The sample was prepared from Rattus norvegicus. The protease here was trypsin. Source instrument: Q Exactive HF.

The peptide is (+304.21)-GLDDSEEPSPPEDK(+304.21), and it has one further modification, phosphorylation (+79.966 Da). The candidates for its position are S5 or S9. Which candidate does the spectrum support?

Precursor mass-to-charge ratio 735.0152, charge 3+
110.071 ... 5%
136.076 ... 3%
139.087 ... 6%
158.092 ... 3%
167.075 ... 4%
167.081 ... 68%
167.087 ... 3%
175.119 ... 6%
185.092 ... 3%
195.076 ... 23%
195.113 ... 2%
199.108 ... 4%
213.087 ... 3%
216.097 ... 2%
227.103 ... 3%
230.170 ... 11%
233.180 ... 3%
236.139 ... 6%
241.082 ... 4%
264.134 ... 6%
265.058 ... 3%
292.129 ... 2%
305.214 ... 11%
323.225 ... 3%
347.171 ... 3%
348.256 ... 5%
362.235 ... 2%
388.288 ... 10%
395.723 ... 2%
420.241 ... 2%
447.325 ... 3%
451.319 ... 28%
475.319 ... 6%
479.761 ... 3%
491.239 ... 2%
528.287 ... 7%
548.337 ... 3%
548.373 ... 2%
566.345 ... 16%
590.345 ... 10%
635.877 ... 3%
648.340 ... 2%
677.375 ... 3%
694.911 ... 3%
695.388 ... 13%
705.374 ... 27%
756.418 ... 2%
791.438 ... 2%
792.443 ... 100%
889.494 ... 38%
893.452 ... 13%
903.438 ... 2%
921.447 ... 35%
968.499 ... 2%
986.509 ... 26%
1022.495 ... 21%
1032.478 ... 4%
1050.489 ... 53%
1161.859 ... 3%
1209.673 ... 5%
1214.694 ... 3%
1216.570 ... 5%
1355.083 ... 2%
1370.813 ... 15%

With the modification at S9, the peptide reads (+304.21)-GLDDSEEPS(+79.97)PPEDK(+304.21). Judged by b6 at 921.447 and b7 at 1050.489, the fit is to S9 and not to S5.

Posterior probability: 0.99
Fragment assignments: y1 = 451.319, y2 = 566.345, y3 = 695.388, y4 = 792.443, y5 = 889.494, b1 = 362.235, b2 = 475.319, b3 = 590.345, b4 = 705.374, b6 = 921.447, b7 = 1050.489, y2-H2O = 548.337, y3-H2O = 677.375, y6-H3PO4^2 = 479.761, y7-H3PO4^2 = 528.287, b6-H2O = 903.438, b7-H2O = 1032.478, b9-H3PO4 = 1216.570, a2 = 447.325, a6 = 893.452, a7 = 1022.495, internal PP = 195.113, internal EP-CO = 199.108, internal EP = 227.103, internal PS(+79.97) = 265.058, whole tag = 305.214